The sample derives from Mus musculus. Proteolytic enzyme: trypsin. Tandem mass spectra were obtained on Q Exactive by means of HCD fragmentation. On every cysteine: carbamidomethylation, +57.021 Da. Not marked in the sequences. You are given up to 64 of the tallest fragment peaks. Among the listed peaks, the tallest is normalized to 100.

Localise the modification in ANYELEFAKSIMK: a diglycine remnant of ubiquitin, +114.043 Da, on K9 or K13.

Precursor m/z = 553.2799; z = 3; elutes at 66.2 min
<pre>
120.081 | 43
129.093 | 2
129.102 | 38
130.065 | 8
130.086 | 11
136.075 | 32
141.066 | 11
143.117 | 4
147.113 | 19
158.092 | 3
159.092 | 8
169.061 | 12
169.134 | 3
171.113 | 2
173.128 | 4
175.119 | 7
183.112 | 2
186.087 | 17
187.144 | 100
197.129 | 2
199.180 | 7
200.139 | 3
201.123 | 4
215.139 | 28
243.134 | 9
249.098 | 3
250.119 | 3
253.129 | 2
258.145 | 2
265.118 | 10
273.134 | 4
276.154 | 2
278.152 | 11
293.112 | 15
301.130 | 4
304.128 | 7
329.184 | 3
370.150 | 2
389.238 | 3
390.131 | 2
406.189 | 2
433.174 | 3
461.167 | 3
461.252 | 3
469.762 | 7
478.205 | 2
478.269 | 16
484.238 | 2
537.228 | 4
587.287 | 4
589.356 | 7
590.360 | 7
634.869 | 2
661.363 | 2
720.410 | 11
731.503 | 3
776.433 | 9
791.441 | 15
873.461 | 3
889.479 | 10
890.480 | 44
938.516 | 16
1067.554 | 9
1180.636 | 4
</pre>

ion(s): y1 at 147.113, y2 at 278.152 and y4 at 478.269 | fits: K9 | does not fit: K13. The peptide is ANYELEFAK(+114.04)SIMK; the site is K9.

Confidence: 99%
Fragment matches:
ion	m/z
y1	147.113
y2	278.152
y4	478.269
y5	720.410
y6	791.441
y7	938.516
y7^2	469.762
y8	1067.554
y9	1180.636
b2	186.087
y1-H2O	129.102
y1-NH3	130.086
y7-NH3^2	461.252
b2-NH3	169.061
b4-NH3	461.167
a2	158.092
F immonium	120.081
Y immonium	136.075